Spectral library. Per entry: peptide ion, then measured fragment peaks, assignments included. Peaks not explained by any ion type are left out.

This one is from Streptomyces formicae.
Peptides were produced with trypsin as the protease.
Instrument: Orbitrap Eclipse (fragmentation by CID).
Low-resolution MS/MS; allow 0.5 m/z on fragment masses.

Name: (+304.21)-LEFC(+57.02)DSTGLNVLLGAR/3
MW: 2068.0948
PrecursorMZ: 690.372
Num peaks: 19
303.2 55 y3
416.3 42 y4
529.4 47 y5
547.4 18 b2
548.4 8 b2 iso1
598.8 52 b8-H2O 2+
607.8 9 b8 2+
628.5 21 y6
664.3 29 b9 2+
742.5 41 y7
743.5 11 y7 iso1
761.8 8 y14 2+ or b11-H2O 2+
770.9 93 b11 2+
827.4 89 b12 2+
855.6 16 y8
884.0 100 b13 2+
913.0 29 b14 2+
948.0 41 b15 2+
969.6 10 b5
Match probability: 99%

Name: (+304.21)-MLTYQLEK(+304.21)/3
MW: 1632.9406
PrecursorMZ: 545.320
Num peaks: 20
347.2 15 y3 2+
398.3 18 b4-H2O 2+
407.2 10 b4 2+
411.3 10 y4 2+
451.3 57 y1
452.3 7 y1 iso1
462.2 5 b5-H2O 2+
471.3 39 b5 2+
527.8 100 b6 2+
562.4 5 y2-H2O
580.4 74 y2
581.4 10 y2 iso1
592.3 39 b7 2+
650.4 15 b3
651.4 4 b3 iso1
693.5 22 y3
694.5 4 y3 iso1
813.5 10 b4
941.5 25 b5
942.5 8 b5 iso1
Match probability: 99%

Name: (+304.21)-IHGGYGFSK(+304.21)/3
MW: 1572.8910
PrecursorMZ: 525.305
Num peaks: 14
335.2 27 b4 2+
416.7 49 b5 2+
445.2 100 b6 2+
451.3 62 y1
472.9 83 y6-H2O 2+
518.8 31 b7 2+
538.3 92 y2
539.4 14 y2 iso1
553.3 22 b8-H2O 2+
555.4 18 b2
562.3 34 b8 2+
685.4 31 y3
742.4 50 y4
743.3 13 y4 iso1
Match probability: 99%

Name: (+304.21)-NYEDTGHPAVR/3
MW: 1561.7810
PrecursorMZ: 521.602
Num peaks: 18
290.1 12 y5 2+
369.2 44 y7 2+
419.2 8 b1
426.7 13 y8 2+
442.3 100 y4
443.2 16 y4 iso1
493.1 10 b6 2+
515.7 39 precursor-H2O 3+
552.3 8 b7-H2O 2+
561.3 48 b7 2+
579.4 10 y5
582.3 14 b2
636.4 17 y6
637.3 7 y6 iso1
694.8 11 b10 2+
711.3 14 b3
826.4 43 b4
984.5 22 b6
Match probability: 99%

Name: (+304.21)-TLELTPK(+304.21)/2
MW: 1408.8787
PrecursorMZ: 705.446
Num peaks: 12
406.2 15 b1
451.3 28 y1
548.4 100 y2
648.4 41 b3
696.4 75 precursor-H2O 2+
761.5 40 b4
762.5 29 y4
862.6 89 b5
863.4 14 b5 iso1
874.4 16 y5-NH3
891.6 17 y5
1004.6 15 y6
Match probability: 99%

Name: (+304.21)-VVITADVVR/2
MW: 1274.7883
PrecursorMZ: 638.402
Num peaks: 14
373.2 62 y3
376.2 13 a1
404.3 34 b1
503.4 13 b2
616.5 29 b3
629.4 12 precursor-H2O 2+
660.3 9 y6
773.4 14 y7
788.5 5 b5
872.5 53 y8
903.6 100 b6
904.5 7 b6 iso1
1002.6 18 b7
1101.7 29 b8
Match probability: 99%